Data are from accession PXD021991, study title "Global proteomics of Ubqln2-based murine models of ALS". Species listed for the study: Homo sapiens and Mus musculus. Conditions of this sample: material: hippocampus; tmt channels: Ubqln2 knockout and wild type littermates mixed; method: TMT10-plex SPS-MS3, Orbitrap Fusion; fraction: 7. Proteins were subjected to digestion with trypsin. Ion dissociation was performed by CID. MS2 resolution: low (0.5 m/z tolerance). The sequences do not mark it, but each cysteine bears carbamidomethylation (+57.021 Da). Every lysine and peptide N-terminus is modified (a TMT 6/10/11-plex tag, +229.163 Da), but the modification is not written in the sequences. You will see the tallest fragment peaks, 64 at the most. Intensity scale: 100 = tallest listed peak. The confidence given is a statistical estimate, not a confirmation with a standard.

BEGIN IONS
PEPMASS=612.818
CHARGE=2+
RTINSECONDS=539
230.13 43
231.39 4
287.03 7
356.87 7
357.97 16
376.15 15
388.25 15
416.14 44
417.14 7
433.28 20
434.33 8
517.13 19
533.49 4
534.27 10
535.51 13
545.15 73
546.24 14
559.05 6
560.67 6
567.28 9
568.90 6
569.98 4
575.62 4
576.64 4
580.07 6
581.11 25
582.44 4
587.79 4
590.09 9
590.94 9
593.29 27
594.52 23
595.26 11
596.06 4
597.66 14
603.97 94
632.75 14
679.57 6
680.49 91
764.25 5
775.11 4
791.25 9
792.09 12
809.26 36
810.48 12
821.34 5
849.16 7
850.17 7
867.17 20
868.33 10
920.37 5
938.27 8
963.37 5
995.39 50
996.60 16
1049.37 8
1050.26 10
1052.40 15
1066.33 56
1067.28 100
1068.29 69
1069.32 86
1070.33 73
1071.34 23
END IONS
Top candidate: GEESCGK (confidence 99%)
Modifications: only the fixed ones
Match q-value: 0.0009
Neutral mass: 1223.621 Da
Residues whose order the peaks leave open: none
What each peak is: b1+ = 287.03 | y1+ = 376.15 | a2+ = 388.25 | b2+ = 416.14 | b2+ isotope = 417.14 | y2+ = 433.28 | y2+ isotope = 434.33 | a3+ = 517.13 | b3+ = 545.15 | b3+ isotope = 546.24 | y3+ = 593.29 | prec-H2O++ = 603.97 | a5+ = 764.25 | y5-H2O+ = 791.25 | y5+ = 809.26 | a6+ = 821.34 | b6+ = 849.16 | y6-H2O+ = 920.37 | y6+ = 938.27